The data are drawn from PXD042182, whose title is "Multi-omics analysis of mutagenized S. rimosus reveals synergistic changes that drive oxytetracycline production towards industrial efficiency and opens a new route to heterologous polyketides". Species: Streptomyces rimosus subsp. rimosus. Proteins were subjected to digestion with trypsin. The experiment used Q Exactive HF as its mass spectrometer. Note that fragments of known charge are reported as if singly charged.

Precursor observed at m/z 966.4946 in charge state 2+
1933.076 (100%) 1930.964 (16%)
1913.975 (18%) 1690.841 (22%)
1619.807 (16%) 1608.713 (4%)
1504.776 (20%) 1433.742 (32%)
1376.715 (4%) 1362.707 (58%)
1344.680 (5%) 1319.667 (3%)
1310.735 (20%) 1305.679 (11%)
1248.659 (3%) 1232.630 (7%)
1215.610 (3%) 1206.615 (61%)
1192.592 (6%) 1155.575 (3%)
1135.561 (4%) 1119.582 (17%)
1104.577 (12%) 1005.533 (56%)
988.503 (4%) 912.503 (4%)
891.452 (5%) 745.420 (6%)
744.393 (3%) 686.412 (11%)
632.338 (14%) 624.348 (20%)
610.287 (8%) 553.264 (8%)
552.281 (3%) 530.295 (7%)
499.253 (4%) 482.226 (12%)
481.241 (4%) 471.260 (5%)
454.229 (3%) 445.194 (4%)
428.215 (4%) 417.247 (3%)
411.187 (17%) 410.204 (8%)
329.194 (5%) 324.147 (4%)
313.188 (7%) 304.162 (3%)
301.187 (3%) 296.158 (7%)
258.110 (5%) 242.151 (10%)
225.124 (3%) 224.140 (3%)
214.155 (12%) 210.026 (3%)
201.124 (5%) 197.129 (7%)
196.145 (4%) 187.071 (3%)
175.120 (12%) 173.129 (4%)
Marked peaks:
* 173.129 = int LS-CO
* 175.120 = y1
* 187.071 = int AD
* 201.124 = int LS
* 214.155 = a2
* 224.140 = b2-H2O
* 225.124 = b2-NH3
* 242.151 = b2
* 258.110 = int ADA
* 296.158 = b3-NH3
* 304.162 = y2
* 313.188 = b3
* 410.204 = b4-H2O
* 411.187 = b4-NH3
* 417.247 = y3
* 428.215 = b4
* 471.260 = a5
* 481.241 = b5-H2O
* 482.226 = b5-NH3
* 499.253 = b5
* 552.281 = b6-H2O
* 553.264 = b6-NH3
* 610.287 = b7-NH3
* 632.338 = y5
* 745.420 = y6
* 891.452 = y7-NH3
* 1005.533 = y8
* 1119.582 = y9
* 1206.615 = y10
* 1305.679 = y11
* 1362.707 = y12
* 1433.742 = y13
* 1504.776 = y14
* 1619.807 = y15
* 1690.841 = y16
Match: QLADAAGVSNPYLSQIER
Match confidence: 99%
Mods: none; Formula: C83H134N24O29; Mass error: -0.1 ppm; Matched intensity: 62%; Bond coverage: 14 of 17; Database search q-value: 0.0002; From protein: Transcriptional regulator ClgR (clgR2, A0ABY3Z0L9); Location: 26-43; Measured neutral mass: 1930.975 Da; Order not shown by the fragments: Q1-L2, P11-Y12, S14-Q15